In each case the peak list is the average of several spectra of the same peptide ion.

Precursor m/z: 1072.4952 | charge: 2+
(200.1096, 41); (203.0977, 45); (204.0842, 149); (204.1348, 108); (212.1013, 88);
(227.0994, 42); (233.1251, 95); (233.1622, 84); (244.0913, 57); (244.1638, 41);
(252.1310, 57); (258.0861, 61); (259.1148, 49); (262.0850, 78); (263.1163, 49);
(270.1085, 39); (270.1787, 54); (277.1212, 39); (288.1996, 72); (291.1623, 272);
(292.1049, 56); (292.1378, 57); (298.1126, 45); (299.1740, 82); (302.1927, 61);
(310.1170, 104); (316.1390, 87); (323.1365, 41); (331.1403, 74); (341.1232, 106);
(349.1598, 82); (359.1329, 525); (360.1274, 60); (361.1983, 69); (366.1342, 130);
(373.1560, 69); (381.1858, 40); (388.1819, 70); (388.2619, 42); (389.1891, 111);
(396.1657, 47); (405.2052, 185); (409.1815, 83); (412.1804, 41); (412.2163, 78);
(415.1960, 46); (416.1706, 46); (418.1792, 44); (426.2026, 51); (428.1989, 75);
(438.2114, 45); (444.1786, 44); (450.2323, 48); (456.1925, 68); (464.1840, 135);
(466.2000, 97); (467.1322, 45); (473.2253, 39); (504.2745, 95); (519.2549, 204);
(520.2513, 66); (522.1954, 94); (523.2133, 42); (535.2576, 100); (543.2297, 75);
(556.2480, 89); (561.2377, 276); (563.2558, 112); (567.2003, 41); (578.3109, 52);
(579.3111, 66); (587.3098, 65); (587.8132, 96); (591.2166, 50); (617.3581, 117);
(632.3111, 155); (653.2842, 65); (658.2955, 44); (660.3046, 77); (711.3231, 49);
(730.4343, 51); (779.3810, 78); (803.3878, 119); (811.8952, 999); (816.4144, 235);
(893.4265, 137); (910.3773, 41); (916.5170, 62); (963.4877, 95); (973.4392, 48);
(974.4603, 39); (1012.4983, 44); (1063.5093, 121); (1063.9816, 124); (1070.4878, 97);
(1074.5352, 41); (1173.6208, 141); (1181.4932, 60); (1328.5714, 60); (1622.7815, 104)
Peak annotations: y2 (204.1348), internal-PPG (252.1310), y3 (291.1623), internal-PGH (292.1378), internal-HGD (310.1170), a3 (331.1403), b3-H2O (341.1232), internal-PGHG (349.1598), b3 (359.1329), y4-NH3 (388.1819), internal-PPGH (389.1891), y4 (405.2052), internal-HGDV (409.1815), internal-PSLN (412.2163), internal-YPPG (415.1960), internal-PGHGD (464.1840), y5 (519.2549), y5 iso1 (520.2513), b4 (522.1954), internal-PPGHGD (561.2377), internal-PGHGDV (563.2558), y16-NH3^2+ (803.3878), y16^2+ (811.8952), y8 (816.4144), y17^2+ (893.4265), b8 (910.3773), y9 (963.4877), parent-NH3^2+ (1063.9816), b11 (1181.4932), b12 (1328.5714), y16 (1622.7815)
Sequences that fit:
1. DGWYPPGHGDVFPSLNNSGK, probability 99%
Elemental formula: C97H134N26O30; Theoretical neutral mass: 2142.9759 Da; Intensity explained: 51%; Bonds covered: 9 of 19

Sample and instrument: Biological source: Zea mays. Peptides were fragmented with CID.